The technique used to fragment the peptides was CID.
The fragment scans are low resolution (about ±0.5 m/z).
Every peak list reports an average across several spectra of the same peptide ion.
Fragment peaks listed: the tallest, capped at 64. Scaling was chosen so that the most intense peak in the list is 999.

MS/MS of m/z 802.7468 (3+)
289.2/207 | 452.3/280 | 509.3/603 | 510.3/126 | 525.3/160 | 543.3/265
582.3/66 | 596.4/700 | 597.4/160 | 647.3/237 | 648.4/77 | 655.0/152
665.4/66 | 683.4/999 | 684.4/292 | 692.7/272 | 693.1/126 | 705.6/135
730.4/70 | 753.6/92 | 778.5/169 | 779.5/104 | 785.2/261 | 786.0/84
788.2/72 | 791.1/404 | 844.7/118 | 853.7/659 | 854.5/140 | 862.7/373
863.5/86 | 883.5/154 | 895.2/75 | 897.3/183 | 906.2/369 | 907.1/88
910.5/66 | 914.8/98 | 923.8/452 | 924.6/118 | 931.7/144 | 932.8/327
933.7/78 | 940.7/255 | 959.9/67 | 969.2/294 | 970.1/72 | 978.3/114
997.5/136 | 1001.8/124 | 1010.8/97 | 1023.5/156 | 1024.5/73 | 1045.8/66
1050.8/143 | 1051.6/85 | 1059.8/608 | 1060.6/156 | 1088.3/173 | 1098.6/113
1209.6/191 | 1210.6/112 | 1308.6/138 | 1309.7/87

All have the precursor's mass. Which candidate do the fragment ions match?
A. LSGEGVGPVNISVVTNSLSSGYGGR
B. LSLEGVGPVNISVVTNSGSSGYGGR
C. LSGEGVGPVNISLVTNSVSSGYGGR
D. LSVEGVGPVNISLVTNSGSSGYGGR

Best fit: A
Matches (b and y ions) = 17 for A, 6 for B, 12 for C and 6 for D.

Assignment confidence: 0.99
Interpreted peaks:
* 289.2 = y3
* 452.3 = y4
* 509.3 = y5
* 510.3 = y5 M+1
* 525.3 = b6-H2O
* 543.3 = b6
* 582.3 = b7-H2O
* 596.4 = y6
* 597.4 = y6 M+1
* 655.0 = b14++
* 665.4 = y7-H2O
* 683.4 = y7
* 684.4 = y7 M+1
* 692.7 = y14++
* 705.6 = b15++
* 753.6 = b16-H2O++
* 778.5 = b9-H2O or y8-H2O
* 853.7 = b18-H2O++
* 862.7 = b18++
* 883.5 = y9
* 895.2 = y18-H2O++
* 906.2 = b19++
* 910.5 = b10
* 932.8 = y19++
* 940.7 = b20-H2O++
* 969.2 = b21-H2O++
* 978.3 = b21++
* 997.5 = y10
* 1010.8 = y21++
* 1023.5 = b11
* 1024.5 = b11 M+1
* 1050.8 = b22-H2O++
* 1059.8 = b22++
* 1088.3 = b23++
* 1098.6 = y11
* 1209.6 = b13
* 1210.6 = b13 M+1